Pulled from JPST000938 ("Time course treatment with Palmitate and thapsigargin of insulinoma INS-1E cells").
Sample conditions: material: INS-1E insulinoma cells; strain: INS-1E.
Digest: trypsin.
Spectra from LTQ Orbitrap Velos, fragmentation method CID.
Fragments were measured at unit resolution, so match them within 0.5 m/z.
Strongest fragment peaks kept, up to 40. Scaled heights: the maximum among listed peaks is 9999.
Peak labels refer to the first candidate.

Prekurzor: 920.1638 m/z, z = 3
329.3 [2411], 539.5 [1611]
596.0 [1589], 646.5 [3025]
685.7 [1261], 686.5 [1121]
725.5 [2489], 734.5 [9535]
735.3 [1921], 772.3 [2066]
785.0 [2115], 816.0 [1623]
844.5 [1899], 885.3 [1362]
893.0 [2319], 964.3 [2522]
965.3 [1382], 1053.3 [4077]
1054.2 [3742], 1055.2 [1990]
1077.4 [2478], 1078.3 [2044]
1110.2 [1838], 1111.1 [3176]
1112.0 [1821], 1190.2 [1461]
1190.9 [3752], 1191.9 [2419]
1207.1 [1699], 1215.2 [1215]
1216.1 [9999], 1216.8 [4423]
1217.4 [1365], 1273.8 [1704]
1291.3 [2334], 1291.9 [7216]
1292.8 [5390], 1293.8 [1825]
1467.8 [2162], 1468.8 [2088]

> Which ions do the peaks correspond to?
1216.1 = b_20++, 734.5 = y_14++, 1053.3 = y_10, 646.5 = b_9++, 964.3 = b_6, 1077.4 = b_7, 329.3 = y_6++ or y_3, 893.0 = b_14-H2O++, 1467.8 = y_14, 785.0 = y_15++, 1468.8 = y_14 13C, 772.3 = y_7, 1078.3 = b_7 13C, 844.5 = b_13-H2O++, 816.0 = b_12-H2O++, 596.0 = b_8++, 965.3 = b_6 13C, 885.3 = y_8, 685.7 = y_13++

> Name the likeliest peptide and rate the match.
[iTRAQ8plex]-AM[Oxidation]NLDVLLTPM[Oxidation]LGPALDLNTPGR
Probability correct: 0.99